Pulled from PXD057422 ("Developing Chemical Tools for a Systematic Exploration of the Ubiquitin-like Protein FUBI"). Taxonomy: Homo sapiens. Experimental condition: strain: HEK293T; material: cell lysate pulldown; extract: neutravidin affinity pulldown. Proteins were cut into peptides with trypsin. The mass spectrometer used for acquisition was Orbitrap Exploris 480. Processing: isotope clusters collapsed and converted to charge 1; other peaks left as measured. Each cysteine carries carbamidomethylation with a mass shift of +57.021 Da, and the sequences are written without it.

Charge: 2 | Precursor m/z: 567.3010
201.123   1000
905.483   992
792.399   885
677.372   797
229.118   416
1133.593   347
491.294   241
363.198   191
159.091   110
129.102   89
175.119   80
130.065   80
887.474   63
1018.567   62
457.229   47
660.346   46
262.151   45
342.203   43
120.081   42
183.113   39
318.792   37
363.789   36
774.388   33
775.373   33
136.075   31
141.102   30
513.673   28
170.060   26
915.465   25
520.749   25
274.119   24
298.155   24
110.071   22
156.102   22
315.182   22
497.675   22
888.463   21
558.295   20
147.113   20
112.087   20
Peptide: DILDWKTSR
Posterior probability: 99%
Mods: none | Error: -0.2 ppm | Matched intensity: 90% | Backbone bonds with an ion: 8 of 8 | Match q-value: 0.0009 | Protein's organism: Homo sapiens | Observed mass: 1132.587 Da | Stretches of unproven order: none
Peak labels: 112.09 -> imm R-NH3 | 159.09 -> imm W | 175.12 -> y1 | 201.12 -> a2 | 229.12 -> b2 | 262.15 -> y2 | 315.18 -> int(WK) | 342.20 -> b3 | 363.20 -> y3 | 457.23 -> b4 | 491.29 -> y4 | 558.30 -> prec-H2O^2 | 660.35 -> y5-NH3 | 677.37 -> y5 | 774.39 -> y6-H2O | 775.37 -> y6-NH3 | 792.40 -> y6 | 887.47 -> y7-H2O | 888.46 -> y7-NH3 | 905.48 -> y7 | 1018.57 -> y8 | 1133.59 -> prec